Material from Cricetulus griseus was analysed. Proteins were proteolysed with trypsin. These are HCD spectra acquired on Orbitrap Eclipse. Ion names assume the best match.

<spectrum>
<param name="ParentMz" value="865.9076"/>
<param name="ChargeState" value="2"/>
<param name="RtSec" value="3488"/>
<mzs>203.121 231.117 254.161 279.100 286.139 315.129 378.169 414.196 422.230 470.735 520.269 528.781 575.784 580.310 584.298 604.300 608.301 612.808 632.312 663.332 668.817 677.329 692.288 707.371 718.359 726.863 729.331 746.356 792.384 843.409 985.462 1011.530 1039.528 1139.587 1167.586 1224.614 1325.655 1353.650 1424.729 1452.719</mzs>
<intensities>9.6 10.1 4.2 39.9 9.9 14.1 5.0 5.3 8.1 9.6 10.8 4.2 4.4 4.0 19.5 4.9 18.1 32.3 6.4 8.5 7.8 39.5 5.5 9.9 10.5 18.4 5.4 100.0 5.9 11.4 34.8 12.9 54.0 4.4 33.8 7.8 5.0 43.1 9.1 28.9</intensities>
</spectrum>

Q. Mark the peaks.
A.
mz,ion
203.12,internal VM-CO
231.12,internal VM
254.16,b2
279.10,y2
286.14,internal GEV
315.13,internal QGE
378.17,y3
414.20,internal VQGE
470.74,b8(2+)
520.27,b9(2+)
575.78,b10-NH3(2+)
584.30,b10(2+)
604.30,b11-NH3(2+)
608.30,internal PPVQGE
612.81,b11(2+)
632.31,b5
668.82,b12-NH3(2+)
677.33,b12(2+)
692.29,y6
718.36,a6
726.86,b13(2+)
729.33,b6-NH3
746.36,b6
792.38,b14(2+)
843.41,b7
985.46,y9
1011.53,a9
1039.53,b9
1139.59,a10
1167.59,b10
1224.61,b11
1325.66,a12
1353.65,b12
1424.73,a13
1452.72,b13

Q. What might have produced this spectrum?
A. RPQYSNPPVQGEVME (prob. 0.99)

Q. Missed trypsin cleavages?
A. No.

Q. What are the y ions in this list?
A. y2, y3, y6 and y9.

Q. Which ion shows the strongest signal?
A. The ion b6 accounts for m/z 746.356: the first 6 residues (RPQYSN), charge 1+.

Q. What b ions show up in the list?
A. b2, b5, b6, b7, b8, b9, b10, b11, b12, b13 and b14.